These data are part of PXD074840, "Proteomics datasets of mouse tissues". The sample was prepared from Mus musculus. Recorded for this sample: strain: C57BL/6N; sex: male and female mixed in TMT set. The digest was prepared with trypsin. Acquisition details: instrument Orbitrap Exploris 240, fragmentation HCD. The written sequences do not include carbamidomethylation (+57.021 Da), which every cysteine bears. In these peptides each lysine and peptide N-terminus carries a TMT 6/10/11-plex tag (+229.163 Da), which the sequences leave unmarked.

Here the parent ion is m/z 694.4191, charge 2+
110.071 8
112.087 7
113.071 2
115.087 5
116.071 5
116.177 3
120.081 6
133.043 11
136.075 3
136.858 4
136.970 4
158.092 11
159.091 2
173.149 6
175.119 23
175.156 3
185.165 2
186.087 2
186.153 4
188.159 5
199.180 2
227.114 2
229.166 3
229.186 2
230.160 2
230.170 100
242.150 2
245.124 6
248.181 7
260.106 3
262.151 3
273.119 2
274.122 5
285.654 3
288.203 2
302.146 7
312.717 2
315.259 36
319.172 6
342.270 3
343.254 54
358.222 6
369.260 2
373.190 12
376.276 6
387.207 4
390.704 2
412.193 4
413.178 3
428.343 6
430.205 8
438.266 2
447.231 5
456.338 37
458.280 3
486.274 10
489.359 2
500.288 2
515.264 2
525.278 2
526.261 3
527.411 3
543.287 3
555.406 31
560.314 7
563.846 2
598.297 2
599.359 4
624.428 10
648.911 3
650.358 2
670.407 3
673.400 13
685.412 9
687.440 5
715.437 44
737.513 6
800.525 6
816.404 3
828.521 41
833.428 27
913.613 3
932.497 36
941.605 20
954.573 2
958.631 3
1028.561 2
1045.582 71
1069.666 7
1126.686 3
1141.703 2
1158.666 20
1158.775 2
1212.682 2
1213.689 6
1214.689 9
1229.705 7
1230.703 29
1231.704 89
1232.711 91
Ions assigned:
175.119: y1 +R
262.151: y2 +S
319.172: y3 +G
447.231: y4 +Q
560.314: y5 +L
673.400: y6 +L
833.428: y7 +C
932.497: y8 +V
1045.582: y9 +L
343.254: b1 +I
456.338: b2 +L
555.406: b3 +V
715.437: b4 +C
828.521: b5 +L
941.605: b6 +L
1069.666: b7 +Q
1126.686: b8 +G
158.092: y1-NH3
245.124: y2-NH3
302.146: y3-NH3
430.205: y4-NH3
543.287: y5-NH3
816.404: y7-NH3
1028.561: y9-NH3
315.259: a1
428.343: a2
527.411: a3
687.440: a4
800.525: a5
913.613: a6
685.412: p-H2O(2+)
186.087: int(QG)
242.150: int(LQ)
260.106: int(VC)
273.119: int(QGS)
274.122: int(CL)
373.190: int(LVC)
387.207: int(CLL)
486.274: int(LVCL)
515.264: int(CLLQ)
112.087: imm(R-NH3)
133.043: imm(C(cam))
230.170: cleaved tag
Ranking:
1. ILVCLLQGSR (prob. 0.99)
Mass error: +1.2 ppm
Cleavages seen: 9 of 9
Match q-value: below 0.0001
From protein: Annexin A8 (Anxa8, O35640)
Residues: 158-167
Stretches of unproven order: none